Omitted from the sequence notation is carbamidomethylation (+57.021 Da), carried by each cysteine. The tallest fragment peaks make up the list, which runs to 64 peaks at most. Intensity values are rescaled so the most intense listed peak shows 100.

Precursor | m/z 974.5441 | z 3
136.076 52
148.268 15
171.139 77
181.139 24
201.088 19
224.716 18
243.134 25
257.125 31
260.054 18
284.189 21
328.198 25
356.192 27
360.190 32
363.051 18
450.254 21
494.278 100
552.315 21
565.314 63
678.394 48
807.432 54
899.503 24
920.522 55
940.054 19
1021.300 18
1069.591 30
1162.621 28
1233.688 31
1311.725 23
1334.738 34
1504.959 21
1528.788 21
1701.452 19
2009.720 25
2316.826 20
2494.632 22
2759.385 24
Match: VGAGAPVYLAAVLEYLTAEILELAGNAAR(+6) - 0.90
PTMs: a heavy SILAC label on R29; Molecular formula: C127[13C]6H215N33O40; Theoretical neutral mass: 2920.6005 Da; Matched intensity: 64%; Backbone bonds with an ion: 13 of 28; Order not shown by the fragments: V1-A5, P6-V7, Y8-A10, A11-V12, L13-E14, Y15-L16, A18-I20, G25-A28
Annotation: 136.08 = imm. Y | 181.14 = y1 | 201.09 = internal AE | 243.13 = internal LE | 257.13 = internal NAA | 328.20 = a5 | 356.19 = b5 | 360.19 = internal PVY | 494.28 = y5 | 552.32 = b7 | 565.31 = y6 | 678.39 = y7 | 807.43 = y8 | 899.50 = b10 | 920.52 = y9 | 1069.59 = b12 | 1233.69 = y12 | 1311.73 = b14 | 1334.74 = y13

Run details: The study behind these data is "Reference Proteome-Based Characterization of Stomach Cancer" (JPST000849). Sample species: Homo sapiens. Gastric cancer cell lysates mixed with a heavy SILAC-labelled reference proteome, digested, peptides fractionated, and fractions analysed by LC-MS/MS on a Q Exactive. Sample conditions: strain: SNU-5; material: cells; health: stomach cancer; fraction: fraction 7. Proteins were digested with trypsin. Acquired on Q Exactive with HCD.